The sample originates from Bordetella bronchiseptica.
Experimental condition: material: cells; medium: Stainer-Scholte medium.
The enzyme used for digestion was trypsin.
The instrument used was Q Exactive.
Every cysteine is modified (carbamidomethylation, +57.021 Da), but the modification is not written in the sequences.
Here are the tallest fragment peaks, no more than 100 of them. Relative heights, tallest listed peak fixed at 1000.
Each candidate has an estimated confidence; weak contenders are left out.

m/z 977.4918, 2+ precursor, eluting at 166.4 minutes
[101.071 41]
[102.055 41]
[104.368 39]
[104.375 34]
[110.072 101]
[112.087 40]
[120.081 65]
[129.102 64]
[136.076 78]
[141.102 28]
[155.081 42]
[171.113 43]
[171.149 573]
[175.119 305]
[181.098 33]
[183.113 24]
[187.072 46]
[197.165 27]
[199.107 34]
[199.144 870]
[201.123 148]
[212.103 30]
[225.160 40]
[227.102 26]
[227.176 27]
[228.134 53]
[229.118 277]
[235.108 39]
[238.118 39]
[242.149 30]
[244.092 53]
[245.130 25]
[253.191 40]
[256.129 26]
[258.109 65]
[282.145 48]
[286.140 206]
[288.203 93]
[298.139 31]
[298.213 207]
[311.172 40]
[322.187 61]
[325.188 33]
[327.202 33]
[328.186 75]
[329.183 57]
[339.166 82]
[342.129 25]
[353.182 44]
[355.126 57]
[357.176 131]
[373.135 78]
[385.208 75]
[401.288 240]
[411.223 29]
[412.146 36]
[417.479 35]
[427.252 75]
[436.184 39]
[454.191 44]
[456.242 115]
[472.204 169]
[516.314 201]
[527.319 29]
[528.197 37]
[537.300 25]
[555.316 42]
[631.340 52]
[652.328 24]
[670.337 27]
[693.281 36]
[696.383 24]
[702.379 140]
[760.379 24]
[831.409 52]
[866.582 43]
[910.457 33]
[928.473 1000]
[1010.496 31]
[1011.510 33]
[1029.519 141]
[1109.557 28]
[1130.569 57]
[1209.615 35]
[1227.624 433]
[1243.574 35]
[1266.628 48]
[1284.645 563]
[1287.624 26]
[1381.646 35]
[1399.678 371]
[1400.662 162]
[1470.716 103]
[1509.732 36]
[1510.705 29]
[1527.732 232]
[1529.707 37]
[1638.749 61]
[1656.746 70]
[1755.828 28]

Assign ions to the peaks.
102.055 E immonium, 112.087 R-NH3 immonium, 155.081 GP internal, 171.113 PT-CO internal, 171.149 a2, 175.119 y1, 181.098 PT-H2O internal, 187.072 EG internal, 199.107 PT internal, 199.144 b2, 201.123 VE-CO internal, 227.102 PE internal, 227.176 IL internal, 229.118 VE internal, 238.118 GPT-H2O internal, 244.092 GAN(deam) internal, 256.129 GPT internal, 258.109 EGA internal, 286.140 VEG internal, 288.203 y2, 298.139 PEA internal, 298.213 b3, 328.186 VVE internal, 357.176 VEGA internal, 373.135 EGAN(deam) internal, 385.208 VVEG internal, 401.288 y3, 427.252 b4, 516.314 y4, 527.319 a6, 528.197 PEADD internal, 537.300 b6-H2O, 555.316 b6, 631.340 y5, 652.328 b7-H2O, 670.337 b7, 702.379 y6, 910.457 y8-H2O, 928.473 y8, 1011.510 y9-H2O, 1029.519 y9, 1130.569 y10, 1209.615 y11-H2O, 1227.624 y11, 1266.628 y12-H2O, 1284.645 y12, 1381.646 y13-H2O, 1399.678 y13, 1470.716 y14, 1509.732 y15-H2O, 1510.705 y15-NH3, 1527.732 y15, 1638.749 y16-H2O, 1755.828 y17

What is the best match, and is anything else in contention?
VVVEGAN(deam)GPTTPEADDILR
Posterior probability: 99%
Not ruled out: none in contention

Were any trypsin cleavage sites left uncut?
No.